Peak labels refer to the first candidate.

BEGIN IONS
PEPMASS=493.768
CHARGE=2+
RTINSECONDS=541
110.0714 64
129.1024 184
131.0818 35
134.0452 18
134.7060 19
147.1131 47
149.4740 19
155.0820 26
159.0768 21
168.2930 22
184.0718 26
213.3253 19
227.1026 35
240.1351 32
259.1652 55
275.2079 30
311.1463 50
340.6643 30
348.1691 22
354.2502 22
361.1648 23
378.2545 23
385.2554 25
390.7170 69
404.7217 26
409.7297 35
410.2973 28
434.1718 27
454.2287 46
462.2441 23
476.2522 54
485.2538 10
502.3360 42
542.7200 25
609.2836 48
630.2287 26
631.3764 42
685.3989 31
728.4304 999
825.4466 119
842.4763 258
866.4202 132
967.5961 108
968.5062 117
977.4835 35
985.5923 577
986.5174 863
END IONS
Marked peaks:
mz,ion
147.1131,y1
275.2079,y2
502.3360,y4
631.3764,y5
728.4304,y6
842.4763,y7
129.1024,y1-H2O
385.2554,y3-H2O
825.4466,y7-NH3
485.2538,precursor-NH3 2+
454.2287,internal-PEVQ
Putative IDs:
#1 GSNPEVQKK | 99%
PTMs: none; Formula: C41H71N13O15; Theoretical neutral mass: 985.5193 Da; Matched intensity: 39%; Bond coverage: 6 of 8; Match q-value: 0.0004; Measured neutral mass: 985.521 Da; Stretches of unproven order: G1-S2, V6-Q7

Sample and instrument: Sample origin: Homo sapiens. Sample details: material: primary tumor tissue (colon); clinical group: colorectal adenocarcinoma; extract: HLA class I peptides (W6/32 immunoprecipitation). There was no protease digestion in this experiment. Instrument = Orbitrap Ascend.